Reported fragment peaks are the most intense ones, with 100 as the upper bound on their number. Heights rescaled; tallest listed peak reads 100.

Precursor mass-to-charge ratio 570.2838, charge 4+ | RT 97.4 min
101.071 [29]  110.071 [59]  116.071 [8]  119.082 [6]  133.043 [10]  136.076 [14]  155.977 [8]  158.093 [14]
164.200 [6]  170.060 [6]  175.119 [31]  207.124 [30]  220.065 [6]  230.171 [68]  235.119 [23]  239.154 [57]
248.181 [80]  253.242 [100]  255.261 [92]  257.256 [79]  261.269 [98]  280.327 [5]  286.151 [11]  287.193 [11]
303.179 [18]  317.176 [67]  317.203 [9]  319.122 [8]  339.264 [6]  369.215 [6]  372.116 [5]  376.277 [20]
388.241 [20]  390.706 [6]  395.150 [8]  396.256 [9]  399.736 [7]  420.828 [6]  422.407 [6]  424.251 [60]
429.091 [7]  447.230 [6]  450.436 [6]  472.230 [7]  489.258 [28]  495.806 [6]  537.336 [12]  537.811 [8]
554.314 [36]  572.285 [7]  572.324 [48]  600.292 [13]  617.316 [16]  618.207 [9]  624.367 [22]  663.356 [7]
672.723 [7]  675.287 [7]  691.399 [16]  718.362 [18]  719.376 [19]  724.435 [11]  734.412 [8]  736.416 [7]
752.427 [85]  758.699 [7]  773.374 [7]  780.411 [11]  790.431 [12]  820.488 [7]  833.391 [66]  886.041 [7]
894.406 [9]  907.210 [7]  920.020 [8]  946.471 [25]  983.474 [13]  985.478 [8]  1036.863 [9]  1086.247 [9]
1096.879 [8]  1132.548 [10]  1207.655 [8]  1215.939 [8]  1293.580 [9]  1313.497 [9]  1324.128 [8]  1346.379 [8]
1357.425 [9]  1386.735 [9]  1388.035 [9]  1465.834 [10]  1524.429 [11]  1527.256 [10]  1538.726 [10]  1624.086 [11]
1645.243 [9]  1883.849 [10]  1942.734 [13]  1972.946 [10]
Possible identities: {"[+229.1629]-GHLSQPHC[+57.0215]WIDTQWQR": "99%"}
Mods: a TMT 6/10/11-plex tag on the N-terminus and carbamidomethylation on C8 | Precursor mass error: -0.2 ppm | Cleavages seen: 13 of 15 | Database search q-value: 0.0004 | Species: Mytilus galloprovincialis
Assigned peaks: [(752.427, "b5"), (230.171, "cleaved tag"), (833.391, "y6"), (424.251, "b2"), (110.071, "imm H"), (175.119, "y1"), (101.071, "imm Q"), (489.258, "y3"), (946.471, "y7"), (624.367, "b4"), (718.362, "y5"), (303.179, "y2"), (617.316, "y4"), (158.093, "y1-NH3"), (600.292, "y4-NH3"), (537.336, "b3"), (287.193, "b1"), (724.435, "a5"), (286.151, "y2-NH3"), (133.043, "imm C(cam)"), (1132.548, "y8"), (396.256, "a2"), (734.412, "b5-H2O"), (395.150, "internal-PHC[+57.0215]"), (472.230, "y3-NH3")]

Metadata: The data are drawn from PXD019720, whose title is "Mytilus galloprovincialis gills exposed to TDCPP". Species: Mytilus galloprovincialis. Mediterranean mussels were exposed for 7 and 28 days to seawater (control), an acetone solvent control, or 10 µg/L of the flame retardant TDCPP, and their gill proteomes were compared. Gill protein pools from the six treatments were labelled with TMT 6-plex, with one pool per treatment in each of three multiplexed experiments. Each experiment was split into eight high-pH reversed-phase fractions. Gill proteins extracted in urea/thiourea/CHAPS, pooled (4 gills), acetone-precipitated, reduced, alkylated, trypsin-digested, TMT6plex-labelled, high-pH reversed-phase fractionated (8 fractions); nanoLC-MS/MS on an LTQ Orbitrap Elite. Experimental condition: run type: fraction series; material: gills; mixed conditions: control, solvent control (acetone) and TDCPP 10 µg/L at 7 and 28 days; extract: high pH reversed-phase peptide fraction; fraction: fraction 8. Digestion protease: trypsin. The mass spectrometer was LTQ Orbitrap Elite.